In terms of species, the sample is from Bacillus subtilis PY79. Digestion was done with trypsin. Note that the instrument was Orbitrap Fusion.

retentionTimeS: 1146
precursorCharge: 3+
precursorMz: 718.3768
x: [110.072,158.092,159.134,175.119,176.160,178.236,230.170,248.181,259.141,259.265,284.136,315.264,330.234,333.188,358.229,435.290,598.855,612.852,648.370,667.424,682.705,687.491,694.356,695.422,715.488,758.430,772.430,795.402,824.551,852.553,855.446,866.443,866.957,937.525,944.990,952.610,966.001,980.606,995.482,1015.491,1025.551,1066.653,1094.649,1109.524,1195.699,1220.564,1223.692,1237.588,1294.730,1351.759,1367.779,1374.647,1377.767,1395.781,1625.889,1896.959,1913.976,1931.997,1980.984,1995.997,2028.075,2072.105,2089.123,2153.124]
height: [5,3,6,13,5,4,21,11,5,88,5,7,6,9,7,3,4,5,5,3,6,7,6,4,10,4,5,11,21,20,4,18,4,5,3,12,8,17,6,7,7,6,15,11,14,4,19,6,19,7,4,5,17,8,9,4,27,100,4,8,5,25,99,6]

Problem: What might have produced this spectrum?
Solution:
* (tmt)-QK(tmt)HQNEATFTSM(ox)TR (confidence 0.99)

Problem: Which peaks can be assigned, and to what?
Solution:
mz,ion
230.170,cleaved tag
824.551,a3
852.553,b3
1294.730,b7
1223.692,b6
866.443,y8-64
1377.767,b8-18
980.606,b4
1094.649,b5
1195.699,a6
175.119,y1
952.610,a4
795.402,y7-64
1109.524,y10-64
715.488,b2
1625.889,b10-18
1395.781,b8
687.491,a2
358.229,b1
1066.653,a5
694.356,y6-64
995.482,y9-64
1237.588,y11-64
330.234,a1
2153.124,parent
259.141,y2-17
110.072,Imm-H
1374.647,y12-64
1367.779,a8
158.092,y1-17

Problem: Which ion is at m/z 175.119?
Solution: The peak at m/z 175.119 belongs to y1, i.e. the last residue (R), charge 1+.

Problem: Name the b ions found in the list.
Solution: b1, b2, b3, b4, b5, b6, b7 and b8.

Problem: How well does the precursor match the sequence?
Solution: Theory gives m/z 718.3773; the error is then -0.7 ppm.

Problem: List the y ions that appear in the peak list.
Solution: y1.